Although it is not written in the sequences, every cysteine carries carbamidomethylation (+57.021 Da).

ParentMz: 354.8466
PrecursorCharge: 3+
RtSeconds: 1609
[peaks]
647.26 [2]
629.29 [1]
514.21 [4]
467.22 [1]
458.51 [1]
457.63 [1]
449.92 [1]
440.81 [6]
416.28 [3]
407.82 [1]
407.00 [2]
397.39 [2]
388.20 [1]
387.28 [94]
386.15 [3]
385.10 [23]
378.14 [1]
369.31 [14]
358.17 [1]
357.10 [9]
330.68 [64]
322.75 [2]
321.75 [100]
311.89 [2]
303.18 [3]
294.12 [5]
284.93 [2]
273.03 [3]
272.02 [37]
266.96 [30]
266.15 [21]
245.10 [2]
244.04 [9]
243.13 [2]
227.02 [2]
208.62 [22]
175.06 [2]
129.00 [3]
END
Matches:
1. ECIEDIKR - 0.99
Molecular formula: C43H75N13O16S
Precursor mass error: +0.4 ppm
Share of listed intensity explained: 83%
Bond coverage: 5 of 7
Organism: Saccharomyces cerevisiae
Observed mass: 1061.518 Da
Order not shown by the fragments: E1-C2, K7-R8
What each peak is: 321.75 y5-H2O++ | 387.28 y6++ | 330.68 y5++ | 272.02 b2-H2O | 266.96 b4++ | 385.10 b3-H2O | 208.62 y3++ | 266.15 y4++ | 303.18 y2 | 386.15 b3-H2O isotope | 416.28 y3 | 647.26 b5

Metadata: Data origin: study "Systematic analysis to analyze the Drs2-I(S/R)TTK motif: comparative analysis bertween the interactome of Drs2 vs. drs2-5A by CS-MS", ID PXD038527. The biological material was derived from Saccharomyces cerevisiae. Recorded for this sample: material: cells; treatment: DSSO crosslinking 2.5 mM; extract: GFP-Trap pull-down. Enzyme used for proteolysis: trypsin. Acquisition details: instrument LTQ Orbitrap Velos, fragmentation CID. Fragment masses are of low resolution, good to about 0.5 m/z.